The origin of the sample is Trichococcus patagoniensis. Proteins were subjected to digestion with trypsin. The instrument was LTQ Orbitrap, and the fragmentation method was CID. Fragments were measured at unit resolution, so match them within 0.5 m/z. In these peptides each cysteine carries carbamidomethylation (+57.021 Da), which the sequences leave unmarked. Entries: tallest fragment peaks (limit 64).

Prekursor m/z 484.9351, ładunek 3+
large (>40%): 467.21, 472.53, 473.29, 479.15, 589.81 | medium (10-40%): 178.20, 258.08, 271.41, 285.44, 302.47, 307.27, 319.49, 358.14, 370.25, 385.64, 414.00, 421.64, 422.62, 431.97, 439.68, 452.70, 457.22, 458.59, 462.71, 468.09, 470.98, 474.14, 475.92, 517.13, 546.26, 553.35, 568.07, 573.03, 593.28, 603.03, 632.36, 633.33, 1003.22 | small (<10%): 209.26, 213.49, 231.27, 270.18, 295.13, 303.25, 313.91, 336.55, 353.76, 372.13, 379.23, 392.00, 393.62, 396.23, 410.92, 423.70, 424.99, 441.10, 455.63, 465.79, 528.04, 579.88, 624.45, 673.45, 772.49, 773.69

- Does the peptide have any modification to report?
  No reportable modification.

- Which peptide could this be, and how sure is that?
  {"QFSFTPLSIEKR": "99%"}

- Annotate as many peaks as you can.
  632.36: y(5), 421.64: y(7) 2+, 472.53: y(8) 2+, 546.26: y(9) 2+, 589.81: y(10) 2+, 258.08: b(2)-H2O, 593.28: b(5)-H2O, 479.15: prec-H2O 3+, 633.33: y(5) iso1

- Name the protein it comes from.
  Phytoene dehydrogenase-like protein (C8U37_10677, A0A2T5IMA4), residues 454 to 465.

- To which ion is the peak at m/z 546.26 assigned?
  m/z 546.26 is identified as y(9) 2+, representing the last 9 residues (FTPLSIEKR), charge 2+.